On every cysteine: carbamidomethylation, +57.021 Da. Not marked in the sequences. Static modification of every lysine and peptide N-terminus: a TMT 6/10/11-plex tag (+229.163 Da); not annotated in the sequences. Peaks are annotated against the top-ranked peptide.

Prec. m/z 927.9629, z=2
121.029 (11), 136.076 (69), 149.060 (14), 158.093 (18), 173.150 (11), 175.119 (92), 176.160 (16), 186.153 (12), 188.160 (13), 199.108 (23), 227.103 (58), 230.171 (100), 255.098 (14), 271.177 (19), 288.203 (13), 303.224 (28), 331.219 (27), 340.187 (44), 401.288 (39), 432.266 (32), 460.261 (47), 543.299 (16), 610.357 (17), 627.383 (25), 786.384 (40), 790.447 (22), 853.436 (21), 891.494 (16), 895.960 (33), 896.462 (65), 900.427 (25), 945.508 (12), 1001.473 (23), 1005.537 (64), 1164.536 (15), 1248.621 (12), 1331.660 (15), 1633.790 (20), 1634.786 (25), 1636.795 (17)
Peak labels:
136.076: immonium Y
158.093: y1-NH3
175.119: y1
199.108: int PE-CO
227.103: int PE
230.171: tag ion
271.177: y2-NH3
288.203: y2
303.224: a1
331.219: b1
340.187: int PEI
401.288: y3
432.266: a2
460.261: b2
543.299: b3-CH4SO
610.357: y5-NH3
627.383: y5
786.384: b5-CH4SO
790.447: y6
891.494: y7
895.960: parent-CH4SO^2
896.462: parent-CH4SO^2 isotope
900.427: b6-CH4SO
1001.473: b7-CH4SO
1005.537: y8
1164.536: b8-CH4SO
1248.621: y10
1331.660: y11-CH4SO
Proposed sequence: TEM(ox)QDNTYPEILR [99%]
Monoisotopic mass: 1853.9032 Da
Precursor mass error: +4.3 ppm
Backbone bonds with an ion: 10 of 12
Protein's organism: Mus musculus

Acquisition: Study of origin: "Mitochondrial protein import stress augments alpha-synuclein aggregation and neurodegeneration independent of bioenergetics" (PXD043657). This one is from Mus musculus. Recorded for this sample: material: spinal cord, Triton X-100 insoluble fraction; extract: 0.5% Triton X-100 insoluble fraction. Proteins were cut into peptides with trypsin. Tandem mass spectra were obtained on Orbitrap Fusion Lumos.